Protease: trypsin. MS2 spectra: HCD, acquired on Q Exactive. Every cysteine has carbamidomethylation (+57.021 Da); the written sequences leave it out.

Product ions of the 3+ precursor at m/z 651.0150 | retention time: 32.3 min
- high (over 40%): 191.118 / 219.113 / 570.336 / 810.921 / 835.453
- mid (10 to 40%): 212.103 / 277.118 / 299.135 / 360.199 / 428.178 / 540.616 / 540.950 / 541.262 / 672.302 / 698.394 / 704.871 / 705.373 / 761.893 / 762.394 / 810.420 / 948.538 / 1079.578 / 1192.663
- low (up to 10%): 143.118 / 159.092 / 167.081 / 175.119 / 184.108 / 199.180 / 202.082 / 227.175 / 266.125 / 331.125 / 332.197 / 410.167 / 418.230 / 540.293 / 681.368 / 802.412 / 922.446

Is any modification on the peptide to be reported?
Negative.

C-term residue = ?
That is arginine (R).

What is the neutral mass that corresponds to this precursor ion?
1950.023 Da, found by subtracting 1.00728 from the m/z and multiplying the difference by 3.

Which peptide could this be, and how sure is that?
FALPNSEIMIHQPLGGAR [very high]

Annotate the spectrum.
175.12 is y1, 360.20 is y4, 570.34 is y6, 698.39 is y7, 835.45 is y8, 418.23 is y8++, 948.54 is y9, 1079.58 is y10, 540.29 is y10++, 1192.66 is y11, 704.87 is y13++, 761.89 is y14++, 810.42 is y15++, 540.62 is y15+++, 219.11 is b2, 332.20 is b3, 681.37 is y7-NH3, 191.12 is a2, 184.11 is int. PN-CO, 202.08 is int. NS, 212.10 is int. PN, 266.13 is int. HQ, 299.14 is int. PNS, 331.13 is int. NSE, 428.18 is int. PNSE, 541.26 is int. PNSEI, 672.30 is int. PNSEIM, 540.95 is y15+++ iso1, 705.37 is y13++ iso1, 762.39 is y14++ iso1, 810.92 is y15++ iso1